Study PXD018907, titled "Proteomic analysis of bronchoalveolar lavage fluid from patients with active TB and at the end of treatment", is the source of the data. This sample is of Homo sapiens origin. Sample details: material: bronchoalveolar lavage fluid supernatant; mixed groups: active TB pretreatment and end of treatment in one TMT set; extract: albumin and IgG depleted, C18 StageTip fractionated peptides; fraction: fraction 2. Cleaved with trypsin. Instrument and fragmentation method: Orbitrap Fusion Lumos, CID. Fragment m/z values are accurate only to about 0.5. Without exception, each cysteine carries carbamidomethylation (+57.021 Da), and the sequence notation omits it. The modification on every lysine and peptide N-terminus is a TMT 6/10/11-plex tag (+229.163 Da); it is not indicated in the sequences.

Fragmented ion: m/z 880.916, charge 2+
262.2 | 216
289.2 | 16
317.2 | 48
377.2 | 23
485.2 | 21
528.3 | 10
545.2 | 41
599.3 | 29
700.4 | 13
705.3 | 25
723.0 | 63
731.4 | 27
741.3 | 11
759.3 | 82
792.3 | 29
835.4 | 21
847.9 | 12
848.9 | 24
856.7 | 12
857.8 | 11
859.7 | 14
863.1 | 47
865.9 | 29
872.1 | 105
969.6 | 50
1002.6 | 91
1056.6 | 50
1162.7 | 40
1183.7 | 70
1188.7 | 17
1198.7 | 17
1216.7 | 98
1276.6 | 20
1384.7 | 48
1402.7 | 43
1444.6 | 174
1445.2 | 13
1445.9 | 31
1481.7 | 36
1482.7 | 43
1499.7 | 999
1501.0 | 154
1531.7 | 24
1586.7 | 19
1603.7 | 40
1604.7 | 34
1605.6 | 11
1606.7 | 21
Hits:
1) SPANCPLSCPAN[Deamidated]SR | confident, 99%
Modifications: deamidation on N12
Calculated monoisotopic mass: 1759.8184 Da
Matched intensity: 78%
Backbone bonds with an ion: 10 of 13
Source protein: IgGFc-binding protein (FCGBP, Q9Y6R7)
Protein positions: 737-750
Marked peaks: 262.2 y2, 289.2 a1, 317.2 b1, 377.2 y3, 485.2 b3, 545.2 y5, 599.3 b4, 705.3 y6, 723.0 y13++, 731.4 a5, 759.3 b5, 792.3 y7, 872.1 prec-H2O++, 969.6 b7, 1002.6 y9, 1056.6 b8, 1162.7 y10, 1198.7 b9-H2O, 1216.7 b9, 1384.7 b11, 1444.6 y13, 1481.7 b12-H2O, 1482.7 b12-NH3, 1499.7 b12, 1586.7 b13